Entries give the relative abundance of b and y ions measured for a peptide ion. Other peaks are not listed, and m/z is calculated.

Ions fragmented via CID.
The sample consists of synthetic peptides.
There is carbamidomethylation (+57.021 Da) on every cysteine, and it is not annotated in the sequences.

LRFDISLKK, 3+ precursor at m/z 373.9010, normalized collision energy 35
(147.113;4) (y1)
(194.650;2) (y3++)
(238.166;17) (y4++)
(266.648;9) (b4++)
(270.192;3) (b2)
(275.208;5) (y2)
(294.708;100) (y5++)
(323.190;3) (b5++)
(352.221;12) (y6++)
(366.706;8) (b6++)
(388.292;17) (y3)
(425.755;3) (y7++)
(475.324;56) (y4)
(487.295;1) (b8++)
(503.806;3) (y8++)
(532.288;94) (b4)
(588.408;1) (y5)
(645.372;11) (b5)
(732.404;2) (b6)
(845.488;2) (b7)

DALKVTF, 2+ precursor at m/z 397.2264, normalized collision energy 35
(166.086;38) (y1)
(187.071;41) (b2)
(214.629;4) (b4++)
(267.134;5) (y2)
(300.155;24) (b3)
(304.194;4) (y5++)
(314.687;7) (b6++)
(339.713;3) (y6++)
(366.202;8) (y3)
(428.250;4) (b4)
(494.297;47) (y4)
(527.319;5) (b5)
(607.381;100) (y5)
(628.366;43) (b6)

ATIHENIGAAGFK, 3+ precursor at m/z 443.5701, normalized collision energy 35
(173.092;5) (b2)
(212.121;2) (b4++)
(247.142;3) (y5++)
(275.653;12) (y6++)
(332.195;5) (y7++)
(333.664;4) (b6++)
(351.203;14) (y3)
(389.216;1) (y8++)
(390.206;40) (b7++)
(418.717;13) (b8++)
(422.240;26) (y4)
(423.235;11) (b4)
(454.235;9) (b9++)
(489.754;5) (b10++)
(493.277;20) (y5)
(522.267;5) (y10++)
(550.298;100) (y6)
(552.278;9) (b5)
(578.809;74) (y11++)
(629.333;8) (y12++)
(663.382;2) (y7)
(666.321;17) (b6)
(779.405;8) (b7)
(836.426;2) (b8)
(907.463;1) (b9)

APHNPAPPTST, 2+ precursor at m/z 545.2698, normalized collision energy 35
(207.098;3) (y2)
(306.156;3) (b3)
(391.701;2) (b8++)
(405.198;7) (y4)
(420.199;17) (b4)
(442.225;12) (b9++)
(485.741;43) (b10++)
(502.251;100) (y5)
(509.751;2) (y10++)
(517.252;3) (b5)
(588.289;86) (b6)
(670.341;7) (y7)
(685.342;7) (b7)
(784.384;2) (y8)
(883.442;11) (b9)
(970.474;2) (b10)

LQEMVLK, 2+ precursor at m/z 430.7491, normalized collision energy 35
(147.113;9) (y1)
(242.150;36) (b2)
(245.657;4) (y4++)
(260.197;22) (y2)
(310.178;2) (y5++)
(359.265;7) (y3)
(371.193;5) (b3)
(374.207;13) (y6++)
(490.306;8) (y4)
(502.233;3) (b4)
(601.301;9) (b5)
(619.348;100) (y5)
(714.385;6) (b6)
(747.407;12) (y6)

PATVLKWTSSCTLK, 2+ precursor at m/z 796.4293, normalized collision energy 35
(260.197;2) (y2)
(270.145;7) (b3)
(361.245;4) (y3)
(369.213;15) (b4)
(449.263;1) (b8++)
(482.297;25) (b5)
(492.779;1) (b9++)
(521.275;6) (y4)
(536.295;1) (b10++)
(555.784;4) (y9++)
(608.307;11) (y5)
(610.392;26) (b6)
(612.326;8) (y10++)
(616.311;3) (b11++)
(661.860;4) (y11++)
(666.834;4) (b12++)
(695.339;21) (y6)
(712.384;20) (y12++)
(723.376;10) (b13++)
(747.903;10) (y13++)
(897.519;11) (b8)
(982.466;100) (y8)
(984.551;21) (b9)
(1071.583;6) (b10)
(1110.561;49) (y9)
(1223.645;24) (y10)
(1231.614;2) (b11)
(1322.714;4) (y11)
(1332.662;3) (b12)
(1445.746;4) (b13)

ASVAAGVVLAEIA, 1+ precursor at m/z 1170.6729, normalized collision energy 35
(615.371;2) (y6)
(655.377;3) (b8)
(768.461;6) (b9)
(839.499;11) (b10)
(842.498;2) (y9)
(968.541;63) (b11)
(1012.604;2) (y11)
(1081.625;100) (b12)

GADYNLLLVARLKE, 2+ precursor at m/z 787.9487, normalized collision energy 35
(244.093;2) (b3)
(276.155;5) (y2)
(389.239;6) (y3)
(407.156;2) (b4)
(414.769;2) (y7++)
(471.311;3) (y8++)
(521.199;4) (b5)
(527.853;6) (y9++)
(545.341;32) (y4)
(584.874;8) (y10++)
(593.833;5) (b11++)
(616.378;78) (y5)
(634.283;17) (b6)
(650.375;4) (b12++)
(666.406;38) (y11++)
(714.422;42) (b13++)
(715.446;86) (y6)
(723.919;27) (y12++)
(747.367;16) (b7)
(759.438;12) (y13++)
(828.530;100) (y7)
(860.451;16) (b8)
(941.614;85) (y8)
(959.520;16) (b9)
(1030.557;7) (b10)
(1054.698;26) (y9)
(1168.741;16) (y10)
(1186.658;30) (b11)
(1299.742;47) (b12)
(1331.805;3) (y11)
(1427.837;2) (b13)

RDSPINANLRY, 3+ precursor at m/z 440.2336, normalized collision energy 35
(136.571;2) (b2++)
(182.081;10) (y1)
(228.614;20) (b4++)
(283.158;7) (y4++)
(285.156;35) (b5++)
(318.677;14) (y5++)
(338.182;11) (y2)
(342.177;32) (b6++)
(359.167;17) (b3)
(375.698;69) (y6++)
(377.696;52) (b7++)
(451.266;22) (y3)
(456.220;16) (b4)
(491.259;11) (b9++)
(565.309;44) (y4)
(569.304;100) (b5)
(636.346;23) (y5)
(683.347;17) (b6)
(750.389;31) (y6)
(754.384;3) (b7)

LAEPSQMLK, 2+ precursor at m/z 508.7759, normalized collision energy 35
(147.113;1) (y1)
(185.128;29) (b2)
(260.197;3) (y2)
(314.171;26) (b3)
(352.194;3) (y6++)
(391.237;5) (y3)
(416.715;14) (y7++)
(452.234;2) (y8++)
(519.296;1) (y4)
(606.328;2) (y5)
(703.381;100) (y6)
(757.355;1) (b7)
(832.423;43) (y7)
(870.439;5) (b8)
(903.460;6) (y8)

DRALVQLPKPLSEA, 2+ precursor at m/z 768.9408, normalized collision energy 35
(272.135;1) (b2)
(306.130;3) (y3)
(343.172;2) (b3)
(419.214;2) (y4)
(427.753;3) (y8++)
(456.257;7) (b4)
(516.266;45) (y5)
(541.316;2) (y10++)
(555.325;20) (b5)
(559.838;4) (b10++)
(616.380;5) (b11++)
(633.377;1) (y12++)
(644.361;4) (y6)
(659.896;3) (b12++)
(683.383;34) (b6)
(711.427;64) (y13++)
(724.417;21) (b13++)
(741.414;36) (y7)
(796.468;81) (b7)
(854.498;11) (y8)
(893.520;6) (b8)
(982.557;3) (y9)
(1021.615;100) (b9)
(1081.625;4) (y10)
(1265.746;2) (y12)

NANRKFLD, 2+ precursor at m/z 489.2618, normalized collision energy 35
(186.087;7) (b2)
(247.129;16) (y2)
(261.650;2) (y4++)
(300.130;2) (b3)
(366.201;32) (b6++)
(394.197;4) (y3)
(396.722;8) (y6++)
(422.743;100) (b7++)
(432.240;42) (y7++)
(456.231;8) (b4)
(522.292;4) (y4)
(584.326;32) (b5)
(678.393;4) (y5)
(731.395;28) (b6)
(792.436;12) (y6)
(844.479;2) (b7)
(863.473;2) (y7)

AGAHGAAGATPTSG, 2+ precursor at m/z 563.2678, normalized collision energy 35
(264.119;2) (y3)
(268.632;3) (b7++)
(337.162;1) (b4)
(361.172;70) (y4)
(383.186;1) (b10++)
(394.183;1) (b5)
(431.712;1) (b11++)
(462.219;31) (y5)
(463.720;4) (y11++)
(465.220;8) (b6)
(482.236;23) (b12++)
(499.239;2) (y12++)
(525.752;37) (b13++)
(527.749;2) (y13++)
(533.257;6) (y6)
(536.258;12) (b7)
(590.278;5) (y7)
(593.279;1) (b8)
(661.315;5) (y8)
(664.316;40) (b9)
(765.364;100) (b10)
(789.374;2) (y10)
(963.464;7) (b12)

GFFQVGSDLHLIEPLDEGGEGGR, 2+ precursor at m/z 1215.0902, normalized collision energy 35
(480.224;1) (b4)
(532.247;10) (y6)
(579.293;3) (b5)
(661.290;42) (y7)
(722.367;1) (b13++)
(723.346;1) (b7)
(776.317;8) (y8)
(838.373;4) (b8)
(889.401;3) (y9)
(897.437;2) (y17++)
(925.948;6) (y18++)
(951.457;4) (b9)
(975.482;6) (y19++)
(986.454;100) (y10)
(1039.511;2) (y20++)
(1088.516;31) (b10)
(1113.045;9) (y21++)
(1115.496;66) (y11)
(1186.579;2) (y22++)
(1201.600;25) (b11)
(1228.580;37) (y12)
(1314.684;58) (b12)
(1341.664;42) (y13)
(1443.727;54) (b13)
(1478.723;33) (y14)
(1540.779;1) (b14)
(1591.807;30) (y15)
(1653.864;5) (b15)
(1706.834;5) (y16)
(1768.891;24) (b16)
(1793.866;3) (y17)
(1850.888;13) (y18)
(1897.933;5) (b17)
(1949.956;3) (y19)